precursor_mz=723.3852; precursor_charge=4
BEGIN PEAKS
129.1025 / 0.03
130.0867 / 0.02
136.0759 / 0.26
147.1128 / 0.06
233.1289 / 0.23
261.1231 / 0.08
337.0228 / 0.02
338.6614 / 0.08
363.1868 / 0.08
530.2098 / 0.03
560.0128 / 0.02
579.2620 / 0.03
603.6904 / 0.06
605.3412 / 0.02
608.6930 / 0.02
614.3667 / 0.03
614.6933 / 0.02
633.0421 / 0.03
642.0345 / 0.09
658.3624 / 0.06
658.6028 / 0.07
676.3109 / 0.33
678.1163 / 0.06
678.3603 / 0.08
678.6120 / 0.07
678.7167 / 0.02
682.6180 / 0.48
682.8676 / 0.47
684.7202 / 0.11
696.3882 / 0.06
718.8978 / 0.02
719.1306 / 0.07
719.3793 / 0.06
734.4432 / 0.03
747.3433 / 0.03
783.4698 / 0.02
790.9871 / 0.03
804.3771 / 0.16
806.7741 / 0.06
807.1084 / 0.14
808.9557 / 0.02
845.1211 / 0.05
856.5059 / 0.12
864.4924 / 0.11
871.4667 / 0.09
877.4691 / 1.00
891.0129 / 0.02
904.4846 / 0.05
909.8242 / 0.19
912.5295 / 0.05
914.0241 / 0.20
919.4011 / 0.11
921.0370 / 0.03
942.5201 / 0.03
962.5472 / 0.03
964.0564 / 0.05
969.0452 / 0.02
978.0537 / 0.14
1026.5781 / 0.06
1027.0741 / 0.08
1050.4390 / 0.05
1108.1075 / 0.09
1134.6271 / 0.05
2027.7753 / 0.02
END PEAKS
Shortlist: {"YPPDSVRLLGRVVFKLMDGAPSESEK": "99%"}
Mods: none; Elemental formula: C129H208N34O39S; Error: +2.0 ppm; Intensity explained: 73%; Backbone bonds with an ion: 13 of 25; Taxon: Homo sapiens
Fragment matches: y1-H2O = 129.1025, y1-NH3 = 130.0867, Imm-Y = 136.0759, y1 = 147.1128, a2 = 233.1289, b2 = 261.1231, y6(2+) = 338.6614, y3 = 363.1868, int PSESE = 530.2098, y5 = 579.2620, b16(3+) = 614.3667, y6 = 676.3109, y25(4+) = 682.6180, y25(4+) iso1 = 682.8676, b18(3+) = 696.3882, prec-NH3(4+) = 719.1306, prec-NH3(4+) iso1 = 719.3793, y7 = 747.3433, y8 = 804.3771, y22(3+) = 806.7741, y22(3+) iso1 = 807.1084, y23(3+) = 845.1211, b15(2+) = 864.4924, y24(3+) = 877.4691, y25(3+) = 909.8242, b16-NH3(2+) = 912.5295, y9 = 919.4011, b16(2+) = 921.0370, b17-NH3(2+) = 978.0537, y10 = 1050.4390, b20(2+) = 1108.1075

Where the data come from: The sample analysed here came from Homo sapiens. Digestion: trypsin. Fragmentation type: HCD.